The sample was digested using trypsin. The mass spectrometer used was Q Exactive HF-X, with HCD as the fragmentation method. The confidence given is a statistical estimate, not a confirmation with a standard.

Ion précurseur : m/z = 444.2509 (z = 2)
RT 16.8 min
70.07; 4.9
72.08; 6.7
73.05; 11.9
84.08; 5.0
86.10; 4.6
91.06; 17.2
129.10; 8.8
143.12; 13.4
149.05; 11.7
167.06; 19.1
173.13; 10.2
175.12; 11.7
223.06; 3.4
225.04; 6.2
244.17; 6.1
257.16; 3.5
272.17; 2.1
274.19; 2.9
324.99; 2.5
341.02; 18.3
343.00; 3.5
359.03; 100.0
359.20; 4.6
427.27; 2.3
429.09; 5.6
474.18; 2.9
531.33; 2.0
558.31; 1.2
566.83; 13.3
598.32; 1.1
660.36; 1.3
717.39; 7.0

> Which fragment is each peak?
y1 +R (175.12), y2 +V (274.19), y4 +KE (531.33), y6 +GE (717.39), y6++ (359.20), y2-NH3 (257.16), a2 (143.12), imm V (72.08), imm K-NH3 (84.08)

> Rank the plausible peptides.
1. AVGEKEVR (confidence 0.99)

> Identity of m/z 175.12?
The ion observed at m/z 175.12 is y1. It represents the last residue (R), charge 1+.

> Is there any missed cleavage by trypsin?
1 altogether: after K5.

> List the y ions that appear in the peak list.
y1, y2, y4 and y6.

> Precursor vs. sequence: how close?
Expected m/z 444.2509; deviation 0.0 ppm.